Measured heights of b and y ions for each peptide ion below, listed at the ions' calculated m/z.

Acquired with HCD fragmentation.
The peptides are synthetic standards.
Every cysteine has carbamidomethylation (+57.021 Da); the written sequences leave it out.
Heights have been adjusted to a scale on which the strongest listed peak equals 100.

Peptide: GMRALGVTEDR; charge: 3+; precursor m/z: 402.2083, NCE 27
Mz:173.089, rel_int:1, assignment:b3++ | Mz:175.119, rel_int:19, assignment:y1 | Mz:260.622, rel_int:14, assignment:y4++ | Mz:290.146, rel_int:29, assignment:y2 | Mz:345.170, rel_int:4, assignment:b3 | Mz:393.718, rel_int:4, assignment:b8++ | Mz:416.207, rel_int:6, assignment:b4 | Mz:419.188, rel_int:31, assignment:y3 | Mz:508.778, rel_int:5, assignment:y9++ | Mz:520.236, rel_int:100, assignment:y4
Mz:529.292, rel_int:12, assignment:b5 | Mz:586.313, rel_int:71, assignment:b6 | Mz:619.305, rel_int:4, assignment:y5 | Mz:676.326, rel_int:11, assignment:y6 | Mz:685.381, rel_int:21, assignment:b7

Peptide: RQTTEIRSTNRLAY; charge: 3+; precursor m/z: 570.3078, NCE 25
Mz:182.081, rel_int:33, assignment:y1 | Mz:253.118, rel_int:4, assignment:y2 | Mz:443.249, rel_int:6, assignment:b7++ | Mz:547.309, rel_int:100, assignment:y9++ | Mz:594.310, rel_int:3, assignment:b10++ | Mz:616.305, rel_int:49, assignment:b5 | Mz:737.394, rel_int:3, assignment:y6 | Mz:776.908, rel_int:5, assignment:y13++ | Mz:824.426, rel_int:18, assignment:y7

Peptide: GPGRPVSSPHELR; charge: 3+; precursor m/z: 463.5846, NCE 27
Mz:155.081, rel_int:6, assignment:b2 | Mz:175.119, rel_int:7, assignment:y1 | Mz:212.103, rel_int:1, assignment:b3 | Mz:233.132, rel_int:1, assignment:b5++ | Mz:277.656, rel_int:22, assignment:y4++ | Mz:282.666, rel_int:7, assignment:b6++ | Mz:288.203, rel_int:21, assignment:y2 | Mz:326.182, rel_int:100, assignment:y5++ | Mz:368.204, rel_int:8, assignment:b4 | Mz:369.698, rel_int:28, assignment:y6++
Mz:413.214, rel_int:4, assignment:y7++ | Mz:417.246, rel_int:35, assignment:y3 | Mz:418.225, rel_int:9, assignment:b9++ | Mz:465.257, rel_int:1, assignment:b5 | Mz:486.754, rel_int:16, assignment:b10++ | Mz:511.275, rel_int:7, assignment:y9++ | Mz:551.275, rel_int:16, assignment:b11++ | Mz:554.305, rel_int:41, assignment:y4 | Mz:564.325, rel_int:7, assignment:b6 | Mz:589.325, rel_int:1, assignment:y10++
Mz:607.817, rel_int:3, assignment:b12++ | Mz:617.836, rel_int:37, assignment:y11++ | Mz:651.357, rel_int:54, assignment:y5 | Mz:666.363, rel_int:3, assignment:y12++ | Mz:738.389, rel_int:46, assignment:y6 | Mz:825.421, rel_int:8, assignment:y7 | Mz:835.442, rel_int:1, assignment:b9 | Mz:1021.543, rel_int:1, assignment:y9

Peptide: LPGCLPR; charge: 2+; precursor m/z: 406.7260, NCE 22
Mz:175.119, rel_int:5, assignment:y1 | Mz:211.144, rel_int:6, assignment:b2 | Mz:268.166, rel_int:1, assignment:b3 | Mz:272.172, rel_int:1, assignment:y2 | Mz:273.147, rel_int:1, assignment:y4++ | Mz:301.658, rel_int:1, assignment:y5++ | Mz:350.184, rel_int:100, assignment:y6++ | Mz:385.256, rel_int:1, assignment:y3 | Mz:428.196, rel_int:1, assignment:b4 | Mz:541.280, rel_int:1, assignment:b5
Mz:545.286, rel_int:2, assignment:y4 | Mz:602.308, rel_int:14, assignment:y5 | Mz:699.361, rel_int:10, assignment:y6

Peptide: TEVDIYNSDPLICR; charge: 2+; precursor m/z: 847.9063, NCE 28
Mz:175.119, rel_int:6, assignment:y1 | Mz:231.098, rel_int:81, assignment:b2 | Mz:330.166, rel_int:19, assignment:b3 | Mz:335.150, rel_int:31, assignment:y2 | Mz:445.193, rel_int:64, assignment:b4 | Mz:448.234, rel_int:11, assignment:y3 | Mz:558.277, rel_int:25, assignment:b5 | Mz:561.318, rel_int:1, assignment:y4 | Mz:569.271, rel_int:2, assignment:y9++ | Mz:625.814, rel_int:2, assignment:y10++
Mz:658.370, rel_int:90, assignment:y5 | Mz:721.340, rel_int:8, assignment:b6 | Mz:732.861, rel_int:4, assignment:y12++ | Mz:773.397, rel_int:17, assignment:y6 | Mz:835.383, rel_int:3, assignment:b7 | Mz:860.429, rel_int:34, assignment:y7 | Mz:922.415, rel_int:3, assignment:b8 | Mz:974.472, rel_int:59, assignment:y8 | Mz:1037.442, rel_int:4, assignment:b9 | Mz:1137.536, rel_int:100, assignment:y9
Mz:1247.579, rel_int:1, assignment:b11 | Mz:1250.620, rel_int:15, assignment:y10 | Mz:1360.663, rel_int:1, assignment:b12 | Mz:1365.647, rel_int:25, assignment:y11 | Mz:1464.715, rel_int:7, assignment:y12

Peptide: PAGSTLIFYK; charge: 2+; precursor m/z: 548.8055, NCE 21
Mz:147.113, rel_int:16, assignment:y1 | Mz:169.097, rel_int:63, assignment:b2 | Mz:226.119, rel_int:13, assignment:b3 | Mz:310.176, rel_int:14, assignment:y2 | Mz:313.151, rel_int:10, assignment:b4 | Mz:414.198, rel_int:4, assignment:b5 | Mz:457.245, rel_int:21, assignment:y3 | Mz:527.282, rel_int:10, assignment:b6 | Mz:570.329, rel_int:11, assignment:y4 | Mz:640.366, rel_int:13, assignment:b7
Mz:683.413, rel_int:8, assignment:y5 | Mz:784.460, rel_int:12, assignment:y6 | Mz:787.435, rel_int:11, assignment:b8 | Mz:871.492, rel_int:9, assignment:y7 | Mz:928.514, rel_int:100, assignment:y8 | Mz:950.498, rel_int:6, assignment:b9 | Mz:999.551, rel_int:56, assignment:y9

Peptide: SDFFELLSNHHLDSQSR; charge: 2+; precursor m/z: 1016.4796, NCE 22
Mz:175.119, rel_int:9, assignment:y1 | Mz:262.151, rel_int:7, assignment:y2 | Mz:350.135, rel_int:7, assignment:b3 | Mz:390.210, rel_int:7, assignment:y3 | Mz:477.242, rel_int:100, assignment:y4 | Mz:497.203, rel_int:7, assignment:b4 | Mz:590.776, rel_int:4, assignment:y10++ | Mz:592.269, rel_int:39, assignment:y5 | Mz:626.246, rel_int:18, assignment:b5 | Mz:647.318, rel_int:10, assignment:y11++
Mz:703.860, rel_int:31, assignment:y12++ | Mz:705.353, rel_int:26, assignment:y6 | Mz:739.330, rel_int:26, assignment:b6 | Mz:768.382, rel_int:13, assignment:y13++ | Mz:841.916, rel_int:18, assignment:y14++ | Mz:842.411, rel_int:67, assignment:y7 | Mz:852.414, rel_int:24, assignment:b7 | Mz:915.450, rel_int:91, assignment:y15++ | Mz:939.446, rel_int:8, assignment:b8 | Mz:979.470, rel_int:34, assignment:y8
Mz:1053.489, rel_int:5, assignment:b9 | Mz:1093.513, rel_int:22, assignment:y9 | Mz:1180.545, rel_int:66, assignment:y10 | Mz:1190.548, rel_int:27, assignment:b10 | Mz:1293.629, rel_int:26, assignment:y11 | Mz:1327.607, rel_int:13, assignment:b11 | Mz:1406.714, rel_int:10, assignment:y12 | Mz:1440.691, rel_int:13, assignment:b12 | Mz:1535.756, rel_int:6, assignment:y13 | Mz:1555.718, rel_int:32, assignment:b13

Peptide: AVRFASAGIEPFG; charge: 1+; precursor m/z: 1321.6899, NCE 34
Mz:171.113, rel_int:29, assignment:b2 | Mz:223.108, rel_int:35, assignment:y2 | Mz:320.160, rel_int:100, assignment:y3 | Mz:327.214, rel_int:78, assignment:b3 | Mz:873.494, rel_int:30, assignment:b9 | Mz:1002.537, rel_int:78, assignment:b10